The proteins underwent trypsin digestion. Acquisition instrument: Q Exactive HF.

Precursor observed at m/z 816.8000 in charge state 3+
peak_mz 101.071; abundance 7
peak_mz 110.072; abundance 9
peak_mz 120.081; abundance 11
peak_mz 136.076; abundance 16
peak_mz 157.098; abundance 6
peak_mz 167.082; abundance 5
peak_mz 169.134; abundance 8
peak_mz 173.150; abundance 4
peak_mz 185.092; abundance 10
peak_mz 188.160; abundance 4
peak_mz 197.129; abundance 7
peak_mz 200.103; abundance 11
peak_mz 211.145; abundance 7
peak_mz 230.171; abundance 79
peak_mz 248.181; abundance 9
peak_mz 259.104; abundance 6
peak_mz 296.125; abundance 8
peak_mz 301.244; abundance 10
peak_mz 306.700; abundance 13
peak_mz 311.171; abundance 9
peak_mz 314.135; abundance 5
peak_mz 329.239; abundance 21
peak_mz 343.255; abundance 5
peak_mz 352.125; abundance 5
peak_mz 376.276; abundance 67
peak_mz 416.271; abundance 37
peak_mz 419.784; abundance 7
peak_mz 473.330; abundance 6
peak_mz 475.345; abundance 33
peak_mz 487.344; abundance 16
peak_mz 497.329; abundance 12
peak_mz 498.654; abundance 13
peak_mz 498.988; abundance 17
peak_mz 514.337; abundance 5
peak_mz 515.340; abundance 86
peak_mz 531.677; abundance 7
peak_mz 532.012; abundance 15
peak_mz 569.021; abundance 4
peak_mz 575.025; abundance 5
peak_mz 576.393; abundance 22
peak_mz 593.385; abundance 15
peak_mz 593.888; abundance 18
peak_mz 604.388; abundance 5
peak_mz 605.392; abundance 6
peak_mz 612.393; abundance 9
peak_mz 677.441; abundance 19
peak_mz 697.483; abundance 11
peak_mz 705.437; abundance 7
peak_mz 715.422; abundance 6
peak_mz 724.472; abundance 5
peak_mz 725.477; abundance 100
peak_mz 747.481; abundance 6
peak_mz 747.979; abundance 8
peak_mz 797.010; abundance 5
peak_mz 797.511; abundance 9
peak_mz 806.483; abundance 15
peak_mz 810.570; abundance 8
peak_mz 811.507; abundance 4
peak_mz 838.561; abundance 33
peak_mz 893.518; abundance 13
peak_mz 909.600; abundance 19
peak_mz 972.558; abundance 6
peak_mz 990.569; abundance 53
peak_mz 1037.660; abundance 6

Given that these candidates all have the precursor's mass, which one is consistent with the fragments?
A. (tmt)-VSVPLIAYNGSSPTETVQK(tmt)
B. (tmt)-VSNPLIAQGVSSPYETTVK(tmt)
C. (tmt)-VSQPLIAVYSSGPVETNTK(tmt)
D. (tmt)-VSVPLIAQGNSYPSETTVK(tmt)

Candidate D, (tmt)-VSVPLIAQGNSYPSETTVK(tmt). Matching b and y ions: 8 for A, 7 for B, 4 for C and 15 for D.

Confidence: secure, 99%
Identified fragments:
- immonium Q, 101.071
- immonium Y, 136.076
- internal PS-CO, 157.098
- internal PS-H2O, 167.082
- internal VP-CO, 169.134
- internal PS, 185.092
- internal VP, 197.129
- internal AQ, 200.103
- internal PL, 211.145
- intact tag, 230.171
- internal GNS, 259.104
- internal PSE-H2O, 296.125
- a(1), 301.244
- internal PSE, 314.135
- b(1), 329.239
- y(1), 376.276
- b(2), 416.271
- y(2), 475.345
- a(3), 487.344
- b(3)-H2O, 497.329
- b(3), 515.340
- y(3), 576.393
- b(4), 612.393
- y(4), 677.441
- a(5), 697.483
- b(5), 725.477
- y(5), 806.483
- a(6), 810.570
- b(6), 838.561
- y(6), 893.518
- b(7), 909.600
- y(7)-H2O, 972.558
- y(7), 990.569
- b(8), 1037.660